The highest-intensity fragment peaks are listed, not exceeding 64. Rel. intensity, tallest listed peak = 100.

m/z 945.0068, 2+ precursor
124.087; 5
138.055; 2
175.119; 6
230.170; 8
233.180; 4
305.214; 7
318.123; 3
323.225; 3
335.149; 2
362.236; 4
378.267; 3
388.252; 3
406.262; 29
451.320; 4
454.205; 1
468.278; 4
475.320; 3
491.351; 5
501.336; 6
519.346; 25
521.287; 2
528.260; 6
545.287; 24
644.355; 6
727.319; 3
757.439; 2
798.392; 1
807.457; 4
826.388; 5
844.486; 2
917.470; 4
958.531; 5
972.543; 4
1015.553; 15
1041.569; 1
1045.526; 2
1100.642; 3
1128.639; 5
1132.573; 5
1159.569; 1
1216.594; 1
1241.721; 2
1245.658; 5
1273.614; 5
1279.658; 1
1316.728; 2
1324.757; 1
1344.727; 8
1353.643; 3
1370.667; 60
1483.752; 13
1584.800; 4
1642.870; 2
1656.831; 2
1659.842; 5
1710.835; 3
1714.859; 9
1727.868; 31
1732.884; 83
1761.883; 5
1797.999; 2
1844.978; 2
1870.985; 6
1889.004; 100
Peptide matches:
1. [+304.2071]-TLPGGNQC[+57.0215]IVPIC[+57.0215]R	0.99
Theoretical neutral mass: 1887.9984 Da; Precursor mass error: +0.4 ppm; Bonds covered: 12 of 13; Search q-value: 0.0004; Neutral mass: 1887.999 Da
Ion assignments: 1889.004 [parent] | 1370.667 [y(12)] | 406.262 [b(1)] | 519.346 [b(2)] | 545.287 [y(4)] | 1483.752 [y(13)] | 1344.727 [b(10)] | 305.214 [tag ion] | 175.119 [y(1)] | 501.336 [b(2)-H2O] | 528.260 [y(4)-NH3] | 644.355 [y(5)] | 491.351 [a(2)] | 1132.573 [b(8)] | 1273.614 [y(11)] | 1245.658 [b(9)] | 917.470 [y(7)] | 972.543 [b(7)] | 378.267 [a(1)] | 1353.643 [y(12)-NH3] | 318.123 [y(2)-NH3] | 1045.526 [y(8)] | 757.439 [y(6)] | 844.486 [b(6)] | 335.149 [y(2)] | 1316.728 [a(10)] | 454.205 [internal-PGGNQ] | 1159.569 [y(9)] | 1216.594 [y(10)]

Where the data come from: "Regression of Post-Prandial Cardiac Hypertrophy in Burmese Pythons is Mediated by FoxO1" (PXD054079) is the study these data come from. The sample was prepared from Python bivittatus. Peptides were produced with trypsin as the protease. The mass spectrometer used for acquisition was Q Exactive HF-X. Fragment m/z values are singly charged equivalents where a charge could be assigned, and as recorded otherwise.